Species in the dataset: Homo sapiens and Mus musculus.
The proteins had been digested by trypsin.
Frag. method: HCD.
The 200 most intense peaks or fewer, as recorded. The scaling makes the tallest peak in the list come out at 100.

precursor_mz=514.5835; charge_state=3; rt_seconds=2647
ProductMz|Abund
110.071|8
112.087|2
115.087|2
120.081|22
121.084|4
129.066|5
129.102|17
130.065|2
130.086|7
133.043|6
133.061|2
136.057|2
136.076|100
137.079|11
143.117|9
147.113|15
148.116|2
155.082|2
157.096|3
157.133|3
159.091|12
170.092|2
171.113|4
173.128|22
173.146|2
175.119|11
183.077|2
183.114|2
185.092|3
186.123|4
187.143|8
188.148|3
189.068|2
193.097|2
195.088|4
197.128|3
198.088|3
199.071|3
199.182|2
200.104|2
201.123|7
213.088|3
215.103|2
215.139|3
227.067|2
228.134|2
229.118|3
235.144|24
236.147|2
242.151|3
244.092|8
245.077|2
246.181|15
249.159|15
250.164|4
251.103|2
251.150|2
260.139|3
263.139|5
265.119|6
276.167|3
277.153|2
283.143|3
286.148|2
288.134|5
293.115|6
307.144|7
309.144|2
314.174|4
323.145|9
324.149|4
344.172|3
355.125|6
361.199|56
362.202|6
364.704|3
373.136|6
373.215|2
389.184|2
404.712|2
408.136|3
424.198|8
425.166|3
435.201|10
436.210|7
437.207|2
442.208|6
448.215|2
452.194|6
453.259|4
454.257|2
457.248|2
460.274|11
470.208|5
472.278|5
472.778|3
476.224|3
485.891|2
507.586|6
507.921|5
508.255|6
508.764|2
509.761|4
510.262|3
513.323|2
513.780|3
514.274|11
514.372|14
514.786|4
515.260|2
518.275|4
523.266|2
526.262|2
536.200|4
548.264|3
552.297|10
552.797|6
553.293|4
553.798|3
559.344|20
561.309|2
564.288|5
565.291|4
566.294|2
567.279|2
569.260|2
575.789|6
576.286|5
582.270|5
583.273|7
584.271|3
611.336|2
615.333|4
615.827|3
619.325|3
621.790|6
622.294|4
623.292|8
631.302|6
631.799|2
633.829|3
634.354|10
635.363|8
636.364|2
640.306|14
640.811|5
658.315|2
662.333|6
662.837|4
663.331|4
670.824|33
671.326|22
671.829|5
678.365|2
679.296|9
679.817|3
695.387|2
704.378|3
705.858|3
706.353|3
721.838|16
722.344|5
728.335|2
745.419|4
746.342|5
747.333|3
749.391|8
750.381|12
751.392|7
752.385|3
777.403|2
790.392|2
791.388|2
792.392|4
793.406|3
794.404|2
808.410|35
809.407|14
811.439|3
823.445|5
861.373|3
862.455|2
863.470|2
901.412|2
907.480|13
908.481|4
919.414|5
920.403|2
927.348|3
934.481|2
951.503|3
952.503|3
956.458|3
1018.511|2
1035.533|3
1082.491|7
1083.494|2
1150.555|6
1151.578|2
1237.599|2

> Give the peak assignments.
175.119 is y1 +R, 361.199 is y2 +W, 476.224 is y3 +D, 623.292 is y4 +F, 808.410 is y6 +GK, 404.712 is y6^2+, 907.480 is y7 +V, 1035.533 is y8 +Q, 518.275 is y8^2+, 1150.555 is y9 +D, 575.789 is y9^2+, 640.306 is y10^2+ +E, 721.838 is y11^2+ +Y, 263.139 is b2 +VY, 344.172 is y2-17, 790.392 is y6-18, 791.388 is y6-17, 1018.511 is y8-17, 509.761 is y8-17^2+, 567.279 is y9-17^2+, 631.302 is y10-18^2+, 582.270 is b10-18^2+, 235.144 is a2, 129.102 is internal VG-28, 157.096 is internal VG, 186.123 is internal GK, 227.067 is internal ED-18, 228.134 is internal QV, 244.092 is internal DQ, 245.077 is internal ED, 265.119 is internal YE-28, 293.115 is internal YE, 355.125 is internal EDQ-18, 373.136 is internal EDQ, 448.215 is internal GKFD, 536.200 is internal YEDQ, 112.087 is immonium R-17, 120.081 is immonium F, 136.076 is immonium Y, 159.091 is immonium W, 121.084 is immonium F 13C, 137.079 is immonium Y 13C, 236.147 is a2 13C, 362.202 is y2 13C, 510.262 is y8-17^2+ 13C, 576.286 is y9^2+ 13C, 631.799 is y10-18^2+ 13C, 640.811 is y10^2+ 13C, 722.344 is y11^2+ 13C, 809.407 is y6 13C, 908.481 is y7 13C

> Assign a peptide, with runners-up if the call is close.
{"VYEDQVGKFDWR": 0.99}

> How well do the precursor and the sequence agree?
Theoretical m/z = 514.5843, thus error = -1.5 ppm.

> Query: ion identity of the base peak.
At m/z 136.076: immonium Y, corresponding to the immonium ion of tyrosine.

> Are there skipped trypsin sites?
1, C-terminal to K8.

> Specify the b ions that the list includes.
b2.